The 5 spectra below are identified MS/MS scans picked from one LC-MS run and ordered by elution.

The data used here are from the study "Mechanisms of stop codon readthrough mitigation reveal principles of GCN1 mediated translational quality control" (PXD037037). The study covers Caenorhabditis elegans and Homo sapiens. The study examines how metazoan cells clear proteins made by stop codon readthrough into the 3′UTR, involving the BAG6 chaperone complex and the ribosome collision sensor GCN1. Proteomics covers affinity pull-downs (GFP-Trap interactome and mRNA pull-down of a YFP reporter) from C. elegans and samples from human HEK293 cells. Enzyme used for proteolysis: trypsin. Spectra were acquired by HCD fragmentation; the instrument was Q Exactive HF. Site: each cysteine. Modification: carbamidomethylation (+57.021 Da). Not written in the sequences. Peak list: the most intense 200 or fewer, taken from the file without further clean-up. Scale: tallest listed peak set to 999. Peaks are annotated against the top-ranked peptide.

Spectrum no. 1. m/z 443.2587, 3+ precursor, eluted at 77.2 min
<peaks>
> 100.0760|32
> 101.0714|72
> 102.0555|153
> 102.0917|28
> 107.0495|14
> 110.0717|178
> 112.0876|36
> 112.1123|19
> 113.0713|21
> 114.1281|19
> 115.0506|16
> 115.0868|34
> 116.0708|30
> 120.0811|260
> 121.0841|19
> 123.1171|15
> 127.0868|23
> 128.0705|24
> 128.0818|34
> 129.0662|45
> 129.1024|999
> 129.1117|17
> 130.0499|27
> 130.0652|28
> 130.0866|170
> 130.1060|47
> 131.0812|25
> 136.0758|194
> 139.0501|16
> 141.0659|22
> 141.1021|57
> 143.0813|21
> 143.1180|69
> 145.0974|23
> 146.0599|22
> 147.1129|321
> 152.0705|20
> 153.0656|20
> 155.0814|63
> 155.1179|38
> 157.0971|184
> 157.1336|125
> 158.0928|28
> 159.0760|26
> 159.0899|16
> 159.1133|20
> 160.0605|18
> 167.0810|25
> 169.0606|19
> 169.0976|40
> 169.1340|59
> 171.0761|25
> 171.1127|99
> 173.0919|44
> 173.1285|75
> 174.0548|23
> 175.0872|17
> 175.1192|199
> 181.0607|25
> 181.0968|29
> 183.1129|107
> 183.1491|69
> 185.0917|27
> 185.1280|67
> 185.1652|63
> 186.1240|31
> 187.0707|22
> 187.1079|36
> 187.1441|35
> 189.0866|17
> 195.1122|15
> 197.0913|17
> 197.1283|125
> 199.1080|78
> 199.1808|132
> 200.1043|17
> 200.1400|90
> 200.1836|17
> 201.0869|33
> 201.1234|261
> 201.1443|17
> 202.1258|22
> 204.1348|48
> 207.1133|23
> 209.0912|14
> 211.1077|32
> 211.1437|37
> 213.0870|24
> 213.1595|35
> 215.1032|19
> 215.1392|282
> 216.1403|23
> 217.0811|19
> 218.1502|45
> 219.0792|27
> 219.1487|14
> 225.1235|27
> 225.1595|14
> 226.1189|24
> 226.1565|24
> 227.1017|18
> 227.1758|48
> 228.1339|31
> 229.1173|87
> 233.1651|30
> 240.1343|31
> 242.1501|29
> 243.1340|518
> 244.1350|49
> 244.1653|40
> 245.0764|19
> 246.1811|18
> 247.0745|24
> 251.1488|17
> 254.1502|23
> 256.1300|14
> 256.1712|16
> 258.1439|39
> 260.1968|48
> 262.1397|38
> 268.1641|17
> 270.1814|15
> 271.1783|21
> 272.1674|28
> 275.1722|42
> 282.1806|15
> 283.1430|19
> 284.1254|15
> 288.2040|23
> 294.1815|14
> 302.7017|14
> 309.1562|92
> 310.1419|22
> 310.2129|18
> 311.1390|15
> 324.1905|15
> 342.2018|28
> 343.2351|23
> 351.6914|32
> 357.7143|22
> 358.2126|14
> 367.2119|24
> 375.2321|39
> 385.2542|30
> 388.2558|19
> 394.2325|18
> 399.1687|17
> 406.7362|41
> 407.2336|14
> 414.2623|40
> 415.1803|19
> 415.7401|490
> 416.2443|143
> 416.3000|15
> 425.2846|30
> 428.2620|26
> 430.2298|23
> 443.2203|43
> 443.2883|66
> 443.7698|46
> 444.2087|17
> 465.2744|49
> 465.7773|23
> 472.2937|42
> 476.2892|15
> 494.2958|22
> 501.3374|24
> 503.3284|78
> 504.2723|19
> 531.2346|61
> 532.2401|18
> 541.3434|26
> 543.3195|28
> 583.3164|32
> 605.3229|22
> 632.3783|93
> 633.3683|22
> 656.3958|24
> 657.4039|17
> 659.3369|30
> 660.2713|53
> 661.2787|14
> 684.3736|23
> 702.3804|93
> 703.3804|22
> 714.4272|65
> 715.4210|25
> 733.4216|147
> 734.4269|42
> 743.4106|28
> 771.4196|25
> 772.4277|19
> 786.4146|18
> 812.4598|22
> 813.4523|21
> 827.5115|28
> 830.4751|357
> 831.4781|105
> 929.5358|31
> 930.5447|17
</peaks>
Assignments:
| m/z | ion |
|---|---|
| 102.0555 | immonium E |
| 112.0876 | immonium R-NH3 |
| 129.1024 | a2 |
| 130.0866 | y1-NH3 |
| 147.1129 | y1 |
| 157.0971 | b2 |
| 200.1400 | y3-NH3++ |
| 270.1814 | b3 |
| 324.1905 | internal VLE-H2O |
| 342.2018 | internal VLE |
| 367.2119 | y6++ |
| 406.7362 | y7-H2O++ |
| 415.1803 | internal PTES |
| 415.7401 | y7++ |
| 416.2443 | y7++ isotope |
| 416.3000 | y3 |
| 465.2744 | y8++ |
| 465.7773 | y8++ isotope |
| 503.3284 | y4 |
| 632.3783 | y5 |
| 733.4216 | y6 |
| 734.4269 | y6 isotope |
| 812.4598 | y7-H2O |
| 813.4523 | y7-NH3 |
| 830.4751 | y7 |
| 831.4781 | y7 isotope |
| 929.5358 | y8 |
| 930.5447 | y8 isotope |
Proposed sequence: GVLEVPTESIRK
P(correct): 98%

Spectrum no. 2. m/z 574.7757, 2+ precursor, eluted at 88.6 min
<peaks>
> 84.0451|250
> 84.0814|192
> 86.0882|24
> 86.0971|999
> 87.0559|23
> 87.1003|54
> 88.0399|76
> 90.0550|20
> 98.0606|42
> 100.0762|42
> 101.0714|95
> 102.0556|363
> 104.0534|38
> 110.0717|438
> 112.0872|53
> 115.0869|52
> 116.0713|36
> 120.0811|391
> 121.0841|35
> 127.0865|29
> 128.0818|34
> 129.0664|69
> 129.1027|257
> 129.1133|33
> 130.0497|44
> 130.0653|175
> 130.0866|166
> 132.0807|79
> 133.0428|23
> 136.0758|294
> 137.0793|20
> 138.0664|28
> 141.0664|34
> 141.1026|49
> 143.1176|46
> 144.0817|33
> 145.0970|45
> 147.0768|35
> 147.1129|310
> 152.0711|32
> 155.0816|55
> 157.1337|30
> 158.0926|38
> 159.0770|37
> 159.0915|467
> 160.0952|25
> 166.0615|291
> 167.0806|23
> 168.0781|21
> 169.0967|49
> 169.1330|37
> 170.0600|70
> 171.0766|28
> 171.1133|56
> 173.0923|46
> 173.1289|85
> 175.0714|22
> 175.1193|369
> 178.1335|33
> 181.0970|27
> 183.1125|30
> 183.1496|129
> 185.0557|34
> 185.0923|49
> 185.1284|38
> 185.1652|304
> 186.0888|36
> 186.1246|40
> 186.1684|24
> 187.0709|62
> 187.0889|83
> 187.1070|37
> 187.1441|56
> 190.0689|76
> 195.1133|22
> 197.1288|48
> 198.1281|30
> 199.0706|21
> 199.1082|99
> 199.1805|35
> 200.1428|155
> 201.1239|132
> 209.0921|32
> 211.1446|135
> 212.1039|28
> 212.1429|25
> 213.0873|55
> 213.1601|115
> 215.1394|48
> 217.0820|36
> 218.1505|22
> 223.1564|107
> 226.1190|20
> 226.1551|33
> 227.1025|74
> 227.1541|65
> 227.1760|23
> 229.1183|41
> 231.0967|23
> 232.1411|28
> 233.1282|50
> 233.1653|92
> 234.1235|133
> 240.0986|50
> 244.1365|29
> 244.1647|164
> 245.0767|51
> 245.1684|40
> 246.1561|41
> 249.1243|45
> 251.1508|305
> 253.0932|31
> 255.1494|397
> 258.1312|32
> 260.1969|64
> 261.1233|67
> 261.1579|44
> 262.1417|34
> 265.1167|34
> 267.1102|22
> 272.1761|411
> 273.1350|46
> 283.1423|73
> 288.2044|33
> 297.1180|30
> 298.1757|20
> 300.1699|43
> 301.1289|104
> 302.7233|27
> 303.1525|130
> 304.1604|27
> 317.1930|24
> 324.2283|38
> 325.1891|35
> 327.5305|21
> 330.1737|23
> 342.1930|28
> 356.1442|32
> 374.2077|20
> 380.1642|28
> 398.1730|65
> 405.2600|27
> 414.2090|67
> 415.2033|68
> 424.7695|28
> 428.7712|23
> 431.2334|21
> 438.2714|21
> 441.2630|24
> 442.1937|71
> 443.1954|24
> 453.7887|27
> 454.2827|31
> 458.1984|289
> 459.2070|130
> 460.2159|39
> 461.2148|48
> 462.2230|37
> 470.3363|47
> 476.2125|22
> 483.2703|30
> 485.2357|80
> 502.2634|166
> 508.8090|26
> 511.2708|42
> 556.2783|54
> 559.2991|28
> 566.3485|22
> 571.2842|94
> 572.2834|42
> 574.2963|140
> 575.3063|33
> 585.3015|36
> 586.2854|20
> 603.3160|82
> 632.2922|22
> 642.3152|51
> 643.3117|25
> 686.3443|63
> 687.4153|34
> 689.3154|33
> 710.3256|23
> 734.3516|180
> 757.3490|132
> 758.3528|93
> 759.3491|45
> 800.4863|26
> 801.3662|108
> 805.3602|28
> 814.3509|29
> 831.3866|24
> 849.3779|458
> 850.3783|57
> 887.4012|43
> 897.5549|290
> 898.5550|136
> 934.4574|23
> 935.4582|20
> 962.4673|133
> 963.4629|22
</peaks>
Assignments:
| m/z | ion |
|---|---|
| 84.0451 | immonium E-H2O |
| 86.0971 | immonium L/I |
| 87.1003 | immonium L/I isotope |
| 88.0399 | immonium D |
| 102.0556 | immonium E |
| 104.0534 | immonium M |
| 112.0872 | immonium R-NH3 |
| 129.1133 | immonium R |
| 158.0926 | y1-NH3 |
| 159.0915 | immonium W |
| 160.0952 | immonium W isotope |
| 175.1193 | y1 |
| 272.1761 | a2 |
| 300.1699 | b2 |
| 304.1604 | y2 |
| 415.2033 | b3 |
| 485.2357 | y4-NH3 |
| 502.2634 | y4 |
| 585.3015 | y5-H2O |
| 586.2854 | y5-NH3 |
| 603.3160 | y5 |
| 734.3516 | y6 |
| 849.3779 | y7 |
| 850.3783 | y7 isotope |
| 962.4673 | y8 |
| 963.4629 | y8 isotope |
Proposed sequence: WLDMTPTER
P(correct): 99%

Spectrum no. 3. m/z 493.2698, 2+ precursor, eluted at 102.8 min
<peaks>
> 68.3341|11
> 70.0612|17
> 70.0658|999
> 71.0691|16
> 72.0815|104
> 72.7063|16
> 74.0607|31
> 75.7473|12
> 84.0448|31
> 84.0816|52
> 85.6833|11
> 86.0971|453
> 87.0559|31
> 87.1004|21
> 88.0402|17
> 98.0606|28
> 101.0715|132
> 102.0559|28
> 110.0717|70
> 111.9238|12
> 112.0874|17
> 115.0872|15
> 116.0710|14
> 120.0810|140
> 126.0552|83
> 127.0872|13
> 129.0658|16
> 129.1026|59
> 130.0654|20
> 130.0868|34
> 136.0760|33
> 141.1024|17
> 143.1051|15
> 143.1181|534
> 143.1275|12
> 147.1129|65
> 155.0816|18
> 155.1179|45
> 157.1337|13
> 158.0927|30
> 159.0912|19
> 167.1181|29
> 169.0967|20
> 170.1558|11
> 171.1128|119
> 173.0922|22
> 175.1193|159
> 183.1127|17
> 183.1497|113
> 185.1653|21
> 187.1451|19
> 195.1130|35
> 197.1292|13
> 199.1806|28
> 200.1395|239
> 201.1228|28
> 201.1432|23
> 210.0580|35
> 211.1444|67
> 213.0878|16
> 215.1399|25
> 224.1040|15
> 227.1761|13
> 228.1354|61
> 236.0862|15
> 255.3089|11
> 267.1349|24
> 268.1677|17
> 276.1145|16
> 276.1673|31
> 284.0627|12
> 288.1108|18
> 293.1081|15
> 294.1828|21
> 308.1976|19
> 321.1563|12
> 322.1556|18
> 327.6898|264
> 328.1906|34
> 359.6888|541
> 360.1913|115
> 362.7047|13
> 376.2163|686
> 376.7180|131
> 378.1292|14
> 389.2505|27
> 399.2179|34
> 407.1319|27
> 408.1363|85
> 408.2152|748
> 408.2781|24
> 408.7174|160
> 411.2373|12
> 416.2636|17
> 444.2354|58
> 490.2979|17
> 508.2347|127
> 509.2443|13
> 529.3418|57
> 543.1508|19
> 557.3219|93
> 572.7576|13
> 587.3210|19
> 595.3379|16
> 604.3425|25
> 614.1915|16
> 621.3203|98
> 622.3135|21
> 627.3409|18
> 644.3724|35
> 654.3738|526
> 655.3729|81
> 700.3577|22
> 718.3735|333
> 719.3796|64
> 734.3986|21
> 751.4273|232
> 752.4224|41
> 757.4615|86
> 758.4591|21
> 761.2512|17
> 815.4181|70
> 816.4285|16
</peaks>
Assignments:
| m/z | ion |
|---|---|
| 70.0658 | immonium P |
| 71.0691 | immonium P isotope |
| 86.0971 | immonium L/I |
| 87.1004 | immonium L/I isotope |
| 112.0874 | immonium R-NH3 |
| 143.1181 | a2 |
| 158.0927 | y1-NH3 |
| 159.0912 | immonium W |
| 167.1181 | internal PP-CO |
| 171.1128 | b2 |
| 175.1193 | y1 |
| 183.1497 | internal LP-CO |
| 195.1130 | internal PP |
| 211.1444 | internal LP |
| 268.1677 | b3 |
| 308.1976 | internal LPP |
| 322.1556 | y2 |
| 327.6898 | y5-CH4SO++ |
| 328.1906 | y5-CH4SO++ isotope |
| 359.6888 | y5++ |
| 360.1913 | y5++ isotope |
| 376.2163 | y6-CH4SO++ |
| 376.7180 | y6-CH4SO++ isotope |
| 408.2152 | y6++ |
| 408.7174 | y6++ isotope |
| 444.2354 | y3-CH4SO |
| 508.2347 | y3 |
| 557.3219 | y4-CH4SO |
| 621.3203 | y4 |
| 654.3738 | y5-CH4SO |
| 655.3729 | y5-CH4SO isotope |
| 718.3735 | y5 |
| 719.3796 | y5 isotope |
| 751.4273 | y6-CH4SO |
| 815.4181 | y6 |
| 816.4285 | y6 isotope |
Proposed sequence: GLPPLWM(+15.99)R
P(correct): 99%

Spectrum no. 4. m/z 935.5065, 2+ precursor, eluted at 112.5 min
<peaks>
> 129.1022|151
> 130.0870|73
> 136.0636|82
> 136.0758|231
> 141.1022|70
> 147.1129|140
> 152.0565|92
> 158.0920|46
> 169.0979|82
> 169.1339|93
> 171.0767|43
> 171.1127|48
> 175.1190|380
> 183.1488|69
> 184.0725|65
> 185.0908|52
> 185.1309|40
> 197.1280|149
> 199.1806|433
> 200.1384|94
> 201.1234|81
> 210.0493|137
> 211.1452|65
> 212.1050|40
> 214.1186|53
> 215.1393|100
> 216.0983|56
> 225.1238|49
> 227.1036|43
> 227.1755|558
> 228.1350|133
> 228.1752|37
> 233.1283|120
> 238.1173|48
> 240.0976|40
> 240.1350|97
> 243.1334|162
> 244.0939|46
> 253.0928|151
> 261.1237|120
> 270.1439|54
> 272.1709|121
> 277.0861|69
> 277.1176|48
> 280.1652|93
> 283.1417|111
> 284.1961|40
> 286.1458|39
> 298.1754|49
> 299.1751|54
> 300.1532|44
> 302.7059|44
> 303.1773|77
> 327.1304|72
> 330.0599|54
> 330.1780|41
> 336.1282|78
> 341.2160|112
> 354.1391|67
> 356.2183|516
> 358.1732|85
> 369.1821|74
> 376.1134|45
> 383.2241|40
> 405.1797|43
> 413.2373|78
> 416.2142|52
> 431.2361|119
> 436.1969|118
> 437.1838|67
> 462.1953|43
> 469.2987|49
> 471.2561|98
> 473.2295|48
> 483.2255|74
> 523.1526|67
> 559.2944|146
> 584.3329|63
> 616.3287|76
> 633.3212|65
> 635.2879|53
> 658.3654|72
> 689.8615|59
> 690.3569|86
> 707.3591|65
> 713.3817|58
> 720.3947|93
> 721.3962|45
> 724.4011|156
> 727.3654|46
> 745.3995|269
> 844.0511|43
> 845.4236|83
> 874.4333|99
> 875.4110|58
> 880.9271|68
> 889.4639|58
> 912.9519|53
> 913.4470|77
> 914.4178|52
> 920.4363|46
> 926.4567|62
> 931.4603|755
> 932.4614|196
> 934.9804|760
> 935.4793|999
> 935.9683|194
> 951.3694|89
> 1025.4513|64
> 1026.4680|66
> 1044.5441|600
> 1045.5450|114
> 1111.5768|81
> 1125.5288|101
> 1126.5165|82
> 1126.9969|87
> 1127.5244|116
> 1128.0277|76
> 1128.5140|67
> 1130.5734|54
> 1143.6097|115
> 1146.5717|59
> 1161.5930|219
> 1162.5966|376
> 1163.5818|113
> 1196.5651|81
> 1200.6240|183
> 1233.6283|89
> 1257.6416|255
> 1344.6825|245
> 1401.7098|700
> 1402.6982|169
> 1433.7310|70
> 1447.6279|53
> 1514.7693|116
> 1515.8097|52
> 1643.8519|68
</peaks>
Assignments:
| m/z | ion |
|---|---|
| 158.0920 | y1-NH3 |
| 171.1127 | internal IG |
| 175.1190 | y1 |
| 199.1806 | a2 |
| 200.1384 | internal VQ-CO |
| 214.1186 | internal GGV |
| 215.1393 | internal LE-CO |
| 225.1238 | internal LE-H2O |
| 227.1755 | b2 |
| 228.1350 | internal VQ |
| 243.1334 | internal LE |
| 300.1532 | internal EIG |
| 303.1773 | y2 |
| 356.2183 | b3 |
| 413.2373 | internal LEIG |
| 431.2361 | y3 |
| 469.2987 | b4 |
| 559.2944 | y4 |
| 658.3654 | y5 |
| 745.3995 | y6 |
| 874.4333 | y7 |
| 913.4470 | y8-H2O |
| 931.4603 | y8 |
| 932.4614 | y8 isotope |
| 1044.5441 | y9 |
| 1045.5450 | y9 isotope |
| 1143.6097 | y10 |
| 1200.6240 | y11 |
| 1344.6825 | y13 |
| 1401.7098 | y14 |
Proposed sequence: ILEIGSGGVIGESVQQQR
P(correct): 99%

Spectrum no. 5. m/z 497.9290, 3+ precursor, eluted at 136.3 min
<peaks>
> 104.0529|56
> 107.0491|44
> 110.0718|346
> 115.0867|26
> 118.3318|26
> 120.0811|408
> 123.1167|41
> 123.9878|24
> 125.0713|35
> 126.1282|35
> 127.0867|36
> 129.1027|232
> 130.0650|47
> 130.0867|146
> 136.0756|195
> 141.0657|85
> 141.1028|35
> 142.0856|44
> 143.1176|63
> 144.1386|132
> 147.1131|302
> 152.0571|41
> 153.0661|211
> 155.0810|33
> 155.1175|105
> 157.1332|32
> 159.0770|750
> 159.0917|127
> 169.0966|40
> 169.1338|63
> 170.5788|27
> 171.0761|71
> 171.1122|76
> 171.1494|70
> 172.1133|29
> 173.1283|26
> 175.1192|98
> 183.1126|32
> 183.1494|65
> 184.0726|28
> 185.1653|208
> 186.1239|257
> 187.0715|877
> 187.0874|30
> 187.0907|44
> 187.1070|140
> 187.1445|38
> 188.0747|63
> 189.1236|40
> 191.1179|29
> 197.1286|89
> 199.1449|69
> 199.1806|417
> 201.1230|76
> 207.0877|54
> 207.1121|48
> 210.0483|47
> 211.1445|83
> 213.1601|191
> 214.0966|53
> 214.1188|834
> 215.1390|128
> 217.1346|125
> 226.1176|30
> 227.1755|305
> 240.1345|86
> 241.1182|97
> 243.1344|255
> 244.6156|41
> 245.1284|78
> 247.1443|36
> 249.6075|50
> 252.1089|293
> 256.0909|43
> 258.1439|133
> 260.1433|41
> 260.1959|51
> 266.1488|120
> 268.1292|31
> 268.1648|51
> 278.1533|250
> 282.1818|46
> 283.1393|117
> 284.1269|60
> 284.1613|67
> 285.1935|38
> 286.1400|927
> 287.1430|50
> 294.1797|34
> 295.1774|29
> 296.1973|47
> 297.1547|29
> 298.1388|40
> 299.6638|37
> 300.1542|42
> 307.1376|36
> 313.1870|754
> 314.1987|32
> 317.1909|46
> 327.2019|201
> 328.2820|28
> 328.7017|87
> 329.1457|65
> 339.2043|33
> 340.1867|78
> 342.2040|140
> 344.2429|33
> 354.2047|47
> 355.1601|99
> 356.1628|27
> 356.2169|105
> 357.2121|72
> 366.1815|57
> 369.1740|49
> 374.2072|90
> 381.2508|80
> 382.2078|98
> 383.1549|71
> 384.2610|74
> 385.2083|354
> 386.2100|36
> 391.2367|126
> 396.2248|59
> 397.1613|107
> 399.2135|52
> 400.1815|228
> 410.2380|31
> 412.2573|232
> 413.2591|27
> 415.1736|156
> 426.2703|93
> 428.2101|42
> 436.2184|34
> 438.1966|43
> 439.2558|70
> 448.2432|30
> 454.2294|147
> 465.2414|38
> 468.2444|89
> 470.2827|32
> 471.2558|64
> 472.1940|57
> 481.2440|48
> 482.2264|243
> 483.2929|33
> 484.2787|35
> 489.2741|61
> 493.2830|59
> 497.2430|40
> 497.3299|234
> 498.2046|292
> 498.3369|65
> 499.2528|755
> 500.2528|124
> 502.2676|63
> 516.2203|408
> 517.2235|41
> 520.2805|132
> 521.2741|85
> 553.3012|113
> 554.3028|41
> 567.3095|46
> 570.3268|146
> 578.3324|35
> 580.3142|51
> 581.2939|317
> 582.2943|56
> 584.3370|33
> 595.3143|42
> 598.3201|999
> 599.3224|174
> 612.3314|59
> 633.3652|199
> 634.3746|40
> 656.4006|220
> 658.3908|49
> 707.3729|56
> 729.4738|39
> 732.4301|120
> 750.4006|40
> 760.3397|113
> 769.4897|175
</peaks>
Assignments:
| m/z | ion |
|---|---|
| 104.0529 | immonium M |
| 110.0718 | immonium H |
| 120.0811 | immonium F |
| 129.1027 | y1-H2O |
| 130.0867 | y1-NH3 |
| 136.0756 | immonium Y |
| 147.1131 | y1 |
| 249.6075 | b4-H2O++ |
| 252.1089 | b2 |
| 260.1433 | y2-H2O |
| 278.1533 | y2 |
| 298.1388 | b5-H2O++ |
| 307.1376 | b5++ |
| 342.2040 | internal VIE |
| 356.2169 | internal IEL |
| 374.2072 | y3-NH3 |
| 391.2367 | y3 |
| 397.1613 | b3-H2O |
| 415.1736 | b3 |
| 489.2741 | internal FVIE |
| 502.2676 | y4-H2O |
| 516.2203 | b4 |
| 517.2235 | b4 isotope |
| 520.2805 | y4 |
| 633.3652 | y5 |
| 732.4301 | y6 |
| 760.3397 | b6 |
Proposed sequence: HNYTPFVIELMK
P(correct): 99%